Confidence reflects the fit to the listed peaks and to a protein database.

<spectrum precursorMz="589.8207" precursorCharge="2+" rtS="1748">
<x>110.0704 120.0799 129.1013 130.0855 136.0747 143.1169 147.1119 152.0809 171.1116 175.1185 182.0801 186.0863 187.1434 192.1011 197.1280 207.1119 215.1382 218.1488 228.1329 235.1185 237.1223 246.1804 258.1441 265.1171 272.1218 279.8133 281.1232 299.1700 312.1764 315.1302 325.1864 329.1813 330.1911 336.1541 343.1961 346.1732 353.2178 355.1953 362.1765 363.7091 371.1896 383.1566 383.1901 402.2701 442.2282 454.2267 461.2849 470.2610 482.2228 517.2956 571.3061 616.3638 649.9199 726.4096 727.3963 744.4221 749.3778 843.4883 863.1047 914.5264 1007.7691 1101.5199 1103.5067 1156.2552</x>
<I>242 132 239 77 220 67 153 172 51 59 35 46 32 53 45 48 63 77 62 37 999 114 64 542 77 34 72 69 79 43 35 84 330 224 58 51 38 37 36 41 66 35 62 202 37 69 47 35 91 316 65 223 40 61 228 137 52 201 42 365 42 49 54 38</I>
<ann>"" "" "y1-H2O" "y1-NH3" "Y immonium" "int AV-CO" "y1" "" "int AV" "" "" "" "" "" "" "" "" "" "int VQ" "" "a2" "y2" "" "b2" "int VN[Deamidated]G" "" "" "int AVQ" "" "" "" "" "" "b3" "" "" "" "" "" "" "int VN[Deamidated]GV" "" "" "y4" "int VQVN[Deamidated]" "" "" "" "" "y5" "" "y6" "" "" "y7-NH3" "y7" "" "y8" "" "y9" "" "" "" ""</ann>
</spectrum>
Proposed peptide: TYAVQVN[Deamidated]GVVK
Confidence: 99%
Mass error: -6.3 ppm; Matched intensity: 62%; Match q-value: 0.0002; Protein: Uncharacterized protein (Fjoh_4774, A5FAJ4); Position in protein: 178-188; Species: Flavobacterium johnsoniae

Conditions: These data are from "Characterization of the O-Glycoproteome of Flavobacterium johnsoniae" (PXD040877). The specimen is from Flavobacterium johnsoniae UW101. Sample details: strain: UW101; material: soluble fraction; extract: SDS-PAGE gel bands, trypsin digest. The peptides come from proteins digested with trypsin. Data were collected on Orbitrap Fusion Lumos.